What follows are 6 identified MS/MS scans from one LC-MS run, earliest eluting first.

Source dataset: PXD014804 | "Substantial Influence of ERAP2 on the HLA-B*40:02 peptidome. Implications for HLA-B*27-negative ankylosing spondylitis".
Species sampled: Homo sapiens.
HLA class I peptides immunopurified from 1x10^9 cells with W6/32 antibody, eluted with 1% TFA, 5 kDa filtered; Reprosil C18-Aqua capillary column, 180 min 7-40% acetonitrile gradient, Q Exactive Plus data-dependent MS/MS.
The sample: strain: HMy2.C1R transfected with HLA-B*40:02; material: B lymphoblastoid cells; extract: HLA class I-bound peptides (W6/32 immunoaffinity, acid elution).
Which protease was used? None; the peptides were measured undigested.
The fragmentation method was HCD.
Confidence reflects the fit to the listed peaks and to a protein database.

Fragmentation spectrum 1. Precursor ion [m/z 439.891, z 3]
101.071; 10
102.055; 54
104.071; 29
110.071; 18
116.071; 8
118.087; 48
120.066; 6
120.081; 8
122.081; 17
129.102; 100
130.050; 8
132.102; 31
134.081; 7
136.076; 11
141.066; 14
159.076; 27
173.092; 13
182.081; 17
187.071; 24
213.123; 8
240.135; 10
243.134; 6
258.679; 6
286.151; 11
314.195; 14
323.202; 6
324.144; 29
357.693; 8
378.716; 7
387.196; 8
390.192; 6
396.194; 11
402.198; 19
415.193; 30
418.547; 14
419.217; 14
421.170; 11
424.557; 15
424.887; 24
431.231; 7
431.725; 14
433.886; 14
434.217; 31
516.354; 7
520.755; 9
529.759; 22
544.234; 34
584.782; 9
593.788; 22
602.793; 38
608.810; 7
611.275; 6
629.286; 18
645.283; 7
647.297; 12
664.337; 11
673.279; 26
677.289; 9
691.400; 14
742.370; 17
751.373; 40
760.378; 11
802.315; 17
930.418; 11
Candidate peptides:
  REEEEEKKQL (0.99)
Cleavages seen: 8 of 9; Protein: Small ribosomal subunit protein mS25 (MRPS25, P82663); Organism: Homo sapiens; Observed mass: 1316.651 Da
Peak assignments:
101.071; 10 <Imm-Q>
102.055; 54 <Imm-E>
104.071; 29 <?>
110.071; 18 <?>
116.071; 8 <?>
118.087; 48 <?>
120.066; 6 <?>
120.081; 8 <?>
122.081; 17 <?>
129.102; 100 <?>
130.050; 8 <?>
132.102; 31 <y(1)>
134.081; 7 <?>
136.076; 11 <?>
141.066; 14 <?>
159.076; 27 <?>
173.092; 13 <?>
182.081; 17 <?>
187.071; 24 <?>
213.123; 8 <?>
240.135; 10 <?>
243.134; 6 <y(2)-NH3>
258.679; 6 <y(4)^2>
286.151; 11 <b(2)>
314.195; 14 <y(5)-H2O^2>
323.202; 6 <y(5)^2>
324.144; 29 <?>
357.693; 8 <?>
378.716; 7 <y(6)-H2O^2>
387.196; 8 <a(3)>
390.192; 6 <?>
396.194; 11 <?>
402.198; 19 <?>
415.193; 30 <b(3)>
418.547; 14 <?>
419.217; 14 <?>
421.170; 11 <?>
424.557; 15 <?>
424.887; 24 <?>
431.231; 7 <?>
431.725; 14 <?>
433.886; 14 <parent-H2O^3>
434.217; 31 <parent-NH3^3>
516.354; 7 <y(4)>
520.755; 9 <b(8)-H2O^2>
529.759; 22 <b(8)^2>
544.234; 34 <b(4)>
584.782; 9 <b(9)-H2O^2>
593.788; 22 <b(9)^2>
602.793; 38 <?>
608.810; 7 <?>
611.275; 6 <?>
629.286; 18 <?>
645.283; 7 <a(5)>
647.297; 12 <?>
664.337; 11 <?>
673.279; 26 <b(5)>
677.289; 9 <?>
691.400; 14 <?>
742.370; 17 <?>
751.373; 40 <?>
760.378; 11 <?>
802.315; 17 <b(6)>
930.418; 11 <b(7)>

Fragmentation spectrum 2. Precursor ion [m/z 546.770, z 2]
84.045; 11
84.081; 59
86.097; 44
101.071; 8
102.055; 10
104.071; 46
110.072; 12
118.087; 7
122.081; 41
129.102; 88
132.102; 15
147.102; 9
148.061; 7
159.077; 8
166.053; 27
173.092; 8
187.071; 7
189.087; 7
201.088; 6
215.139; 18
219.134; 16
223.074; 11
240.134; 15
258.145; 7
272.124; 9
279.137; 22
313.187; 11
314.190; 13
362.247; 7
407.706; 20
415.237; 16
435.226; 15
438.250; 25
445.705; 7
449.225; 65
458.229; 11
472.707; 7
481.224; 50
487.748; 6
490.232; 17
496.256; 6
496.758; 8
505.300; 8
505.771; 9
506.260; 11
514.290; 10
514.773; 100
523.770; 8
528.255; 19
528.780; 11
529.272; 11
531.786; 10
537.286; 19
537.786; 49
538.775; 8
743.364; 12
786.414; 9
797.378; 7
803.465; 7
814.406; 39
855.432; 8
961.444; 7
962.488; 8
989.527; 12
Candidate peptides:
  KEREEAAM(ox)L (0.95)
Cleavages seen: 4 of 8; Protein: DNA-binding protein SMUBP-2 (IGHMBP2, P38935); Organism: Homo sapiens; Observed mass: 1091.525 Da
Peak assignments:
84.045; 11 <Imm-E-H2O>
84.081; 59 <Imm-K-NH3>
86.097; 44 <Imm-L/I>
101.071; 8 <?>
102.055; 10 <Imm-E>
104.071; 46 <?>
110.072; 12 <?>
118.087; 7 <?>
122.081; 41 <?>
129.102; 88 <?>
132.102; 15 <y(1)>
147.102; 9 <?>
148.061; 7 <?>
159.077; 8 <?>
166.053; 27 <?>
173.092; 8 <?>
187.071; 7 <?>
189.087; 7 <?>
201.088; 6 <?>
215.139; 18 <y(2)-CH4SO>
219.134; 16 <?>
223.074; 11 <?>
240.134; 15 <b(2)-H2O>
258.145; 7 <b(2)>
272.124; 9 <int(EAA)>
279.137; 22 <y(2)>
313.187; 11 <?>
314.190; 13 <?>
362.247; 7 <?>
407.706; 20 <b(7)^2>
415.237; 16 <?>
435.226; 15 <?>
438.250; 25 <?>
445.705; 7 <?>
449.225; 65 <?>
458.229; 11 <?>
472.707; 7 <b(8)-NH3^2>
481.224; 50 <b(8)^2>
487.748; 6 <?>
490.232; 17 <?>
496.256; 6 <?>
496.758; 8 <?>
505.300; 8 <?>
505.771; 9 <?>
506.260; 11 <?>
514.290; 10 <?>
514.773; 100 <parent-CH4SO^2>
523.770; 8 <?>
528.255; 19 <?>
528.780; 11 <?>
529.272; 11 <?>
531.786; 10 <?>
537.286; 19 <?>
537.786; 49 <?>
538.775; 8 <?>
743.364; 12 <b(6)>
786.414; 9 <a(7)>
797.378; 7 <b(7)-NH3>
803.465; 7 <?>
814.406; 39 <b(7)>
855.432; 8 <?>
961.444; 7 <b(8)>
962.488; 8 <?>
989.527; 12 <?>

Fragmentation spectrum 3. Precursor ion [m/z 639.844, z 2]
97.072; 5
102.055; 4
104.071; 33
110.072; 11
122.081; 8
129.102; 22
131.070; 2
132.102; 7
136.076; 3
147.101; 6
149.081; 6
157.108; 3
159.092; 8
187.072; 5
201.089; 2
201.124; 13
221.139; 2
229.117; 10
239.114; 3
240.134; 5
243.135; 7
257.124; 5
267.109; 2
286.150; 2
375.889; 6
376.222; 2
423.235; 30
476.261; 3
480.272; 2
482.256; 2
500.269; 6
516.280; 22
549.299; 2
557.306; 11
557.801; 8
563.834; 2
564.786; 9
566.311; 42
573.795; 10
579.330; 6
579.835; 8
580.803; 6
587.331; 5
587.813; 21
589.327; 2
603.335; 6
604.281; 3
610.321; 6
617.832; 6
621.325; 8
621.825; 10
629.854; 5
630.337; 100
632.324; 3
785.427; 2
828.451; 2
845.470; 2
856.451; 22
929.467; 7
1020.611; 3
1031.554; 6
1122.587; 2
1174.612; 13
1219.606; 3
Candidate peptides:
  REKEIAETRF (0.90)
Cleavages seen: 4 of 9; Protein: Nucleoprotein TPR (TPR, P12270); Organism: Homo sapiens; Observed mass: 1277.673 Da
Peak assignments:
97.072; 5 <?>
102.055; 4 <Imm-E>
104.071; 33 <?>
110.072; 11 <?>
122.081; 8 <?>
129.102; 22 <?>
131.070; 2 <?>
132.102; 7 <?>
136.076; 3 <?>
147.101; 6 <?>
149.081; 6 <?>
157.108; 3 <?>
159.092; 8 <?>
187.072; 5 <?>
201.089; 2 <?>
201.124; 13 <?>
221.139; 2 <?>
229.117; 10 <?>
239.114; 3 <?>
240.134; 5 <?>
243.135; 7 <?>
257.124; 5 <?>
267.109; 2 <?>
286.150; 2 <b(2)>
375.889; 6 <?>
376.222; 2 <?>
423.235; 30 <y(3)>
476.261; 3 <?>
480.272; 2 <?>
482.256; 2 <?>
500.269; 6 <?>
516.280; 22 <?>
549.299; 2 <?>
557.306; 11 <b(9)^2>
557.801; 8 <?>
563.834; 2 <?>
564.786; 9 <?>
566.311; 42 <?>
573.795; 10 <?>
579.330; 6 <?>
579.835; 8 <?>
580.803; 6 <?>
587.331; 5 <?>
587.813; 21 <?>
589.327; 2 <?>
603.335; 6 <?>
604.281; 3 <?>
610.321; 6 <?>
617.832; 6 <?>
621.325; 8 <?>
621.825; 10 <?>
629.854; 5 <?>
630.337; 100 <?>
632.324; 3 <?>
785.427; 2 <?>
828.451; 2 <?>
845.470; 2 <?>
856.451; 22 <b(7)>
929.467; 7 <?>
1020.611; 3 <?>
1031.554; 6 <?>
1122.587; 2 <y(9)>
1174.612; 13 <?>
1219.606; 3 <?>

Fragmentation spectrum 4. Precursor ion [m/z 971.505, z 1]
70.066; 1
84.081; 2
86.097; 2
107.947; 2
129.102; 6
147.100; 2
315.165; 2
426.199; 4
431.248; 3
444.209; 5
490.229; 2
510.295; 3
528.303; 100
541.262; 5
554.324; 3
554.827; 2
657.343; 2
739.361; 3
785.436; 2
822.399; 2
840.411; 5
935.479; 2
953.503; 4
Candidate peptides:
  GEKEPPTTL (0.90)
  GKEEPPTTL (0.10)
More than one sequence is compatible with the scan.
Cleavages seen: 6 of 8; Protein: N-alpha-acetyltransferase 16, NatA auxiliary subunit (NAA16, Q6N069); Organism: Homo sapiens; Observed mass: 970.498 Da
Peak assignments, assuming the first:
70.066; 1 <Imm-P>
84.081; 2 <Imm-K-NH3>
86.097; 2 <Imm-L/I>
107.947; 2 <?>
129.102; 6 <?>
147.100; 2 <?>
315.165; 2 <b(3)>
426.199; 4 <b(4)-H2O>
431.248; 3 <y(4)>
444.209; 5 <b(4)>
490.229; 2 <?>
510.295; 3 <y(5)-H2O>
528.303; 100 <y(5)>
541.262; 5 <b(5)>
554.324; 3 <?>
554.827; 2 <?>
657.343; 2 <y(6)>
739.361; 3 <b(7)>
785.436; 2 <y(7)>
822.399; 2 <b(8)-H2O>
840.411; 5 <b(8)>
935.479; 2 <?>
953.503; 4 <parent-H2O>

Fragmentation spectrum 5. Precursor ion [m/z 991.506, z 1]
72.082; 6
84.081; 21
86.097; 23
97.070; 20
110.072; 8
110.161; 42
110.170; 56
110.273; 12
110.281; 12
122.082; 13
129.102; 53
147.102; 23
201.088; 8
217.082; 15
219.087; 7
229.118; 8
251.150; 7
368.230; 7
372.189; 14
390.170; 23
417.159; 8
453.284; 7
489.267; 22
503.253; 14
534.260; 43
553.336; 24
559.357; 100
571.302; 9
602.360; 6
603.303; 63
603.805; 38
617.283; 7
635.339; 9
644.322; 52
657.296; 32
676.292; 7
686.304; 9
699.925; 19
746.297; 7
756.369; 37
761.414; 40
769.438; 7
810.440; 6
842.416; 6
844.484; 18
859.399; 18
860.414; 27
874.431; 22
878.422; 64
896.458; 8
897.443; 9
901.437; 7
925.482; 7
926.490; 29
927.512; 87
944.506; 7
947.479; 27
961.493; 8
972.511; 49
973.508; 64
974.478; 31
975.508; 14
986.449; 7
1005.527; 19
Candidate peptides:
  TESDTAVRL (0.90)
Cleavages seen: 3 of 8; Protein: Rho-associated protein kinase 1 (ROCK1, Q13464); Organism: Homo sapiens; Observed mass: 990.499 Da
Peak assignments:
72.082; 6 <Imm-V>
84.081; 21 <?>
86.097; 23 <Imm-L/I>
97.070; 20 <?>
110.072; 8 <?>
110.161; 42 <?>
110.170; 56 <?>
110.273; 12 <?>
110.281; 12 <?>
122.082; 13 <?>
129.102; 53 <?>
147.102; 23 <?>
201.088; 8 <?>
217.082; 15 <?>
219.087; 7 <?>
229.118; 8 <?>
251.150; 7 <?>
368.230; 7 <?>
372.189; 14 <?>
390.170; 23 <?>
417.159; 8 <?>
453.284; 7 <?>
489.267; 22 <?>
503.253; 14 <?>
534.260; 43 <?>
553.336; 24 <?>
559.357; 100 <y(5)>
571.302; 9 <?>
602.360; 6 <?>
603.303; 63 <?>
603.805; 38 <?>
617.283; 7 <?>
635.339; 9 <?>
644.322; 52 <?>
657.296; 32 <?>
676.292; 7 <?>
686.304; 9 <b(7)-H2O>
699.925; 19 <?>
746.297; 7 <?>
756.369; 37 <?>
761.414; 40 <y(7)>
769.438; 7 <?>
810.440; 6 <?>
842.416; 6 <b(8)-H2O>
844.484; 18 <?>
859.399; 18 <?>
860.414; 27 <b(8)>
874.431; 22 <?>
878.422; 64 <?>
896.458; 8 <?>
897.443; 9 <?>
901.437; 7 <?>
925.482; 7 <?>
926.490; 29 <?>
927.512; 87 <?>
944.506; 7 <?>
947.479; 27 <?>
961.493; 8 <?>
972.511; 49 <?>
973.508; 64 <parent-H2O>
974.478; 31 <parent-NH3>
975.508; 14 <?>
986.449; 7 <?>
1005.527; 19 <?>

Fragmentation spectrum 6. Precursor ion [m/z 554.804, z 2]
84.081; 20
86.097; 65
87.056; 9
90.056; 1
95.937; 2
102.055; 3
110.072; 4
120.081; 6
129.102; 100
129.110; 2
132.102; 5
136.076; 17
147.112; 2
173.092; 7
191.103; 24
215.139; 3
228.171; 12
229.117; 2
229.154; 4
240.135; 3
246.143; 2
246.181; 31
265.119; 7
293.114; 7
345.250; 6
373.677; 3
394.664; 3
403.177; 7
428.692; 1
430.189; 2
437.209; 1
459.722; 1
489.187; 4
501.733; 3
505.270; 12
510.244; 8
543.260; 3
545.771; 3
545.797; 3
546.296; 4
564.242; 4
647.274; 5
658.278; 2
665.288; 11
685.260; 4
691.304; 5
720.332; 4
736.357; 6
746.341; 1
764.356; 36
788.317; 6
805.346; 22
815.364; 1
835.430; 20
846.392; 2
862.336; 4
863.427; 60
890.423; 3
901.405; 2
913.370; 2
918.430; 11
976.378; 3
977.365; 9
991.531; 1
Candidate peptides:
  RDYETVVKV (0.99)
Cleavages seen: 4 of 8; Protein: Serine/threonine-protein phosphatase 5 (PPP5C, P53041); Organism: Homo sapiens; Observed mass: 1107.593 Da
Peak assignments:
84.081; 20 <Imm-K-NH3>
86.097; 65 <?>
87.056; 9 <?>
90.056; 1 <?>
95.937; 2 <?>
102.055; 3 <Imm-E>
110.072; 4 <?>
120.081; 6 <?>
129.102; 100 <?>
129.110; 2 <?>
132.102; 5 <?>
136.076; 17 <Imm-Y>
147.112; 2 <?>
173.092; 7 <?>
191.103; 24 <?>
215.139; 3 <?>
228.171; 12 <y(2)-H2O>
229.117; 2 <?>
229.154; 4 <y(2)-NH3>
240.135; 3 <?>
246.143; 2 <?>
246.181; 31 <y(2)>
265.119; 7 <?>
293.114; 7 <?>
345.250; 6 <y(3)>
373.677; 3 <b(6)-H2O^2>
394.664; 3 <?>
403.177; 7 <?>
428.692; 1 <?>
430.189; 2 <?>
437.209; 1 <?>
459.722; 1 <?>
489.187; 4 <?>
501.733; 3 <?>
505.270; 12 <?>
510.244; 8 <?>
543.260; 3 <?>
545.771; 3 <?>
545.797; 3 <parent-H2O^2>
546.296; 4 <parent-NH3^2>
564.242; 4 <b(4)>
647.274; 5 <b(5)-H2O>
658.278; 2 <?>
665.288; 11 <b(5)>
685.260; 4 <?>
691.304; 5 <?>
720.332; 4 <?>
736.357; 6 <a(6)>
746.341; 1 <b(6)-H2O>
764.356; 36 <b(6)>
788.317; 6 <?>
805.346; 22 <?>
815.364; 1 <?>
835.430; 20 <a(7)>
846.392; 2 <b(7)-NH3>
862.336; 4 <?>
863.427; 60 <b(7)>
890.423; 3 <?>
901.405; 2 <?>
913.370; 2 <?>
918.430; 11 <?>
976.378; 3 <?>
977.365; 9 <?>
991.531; 1 <?>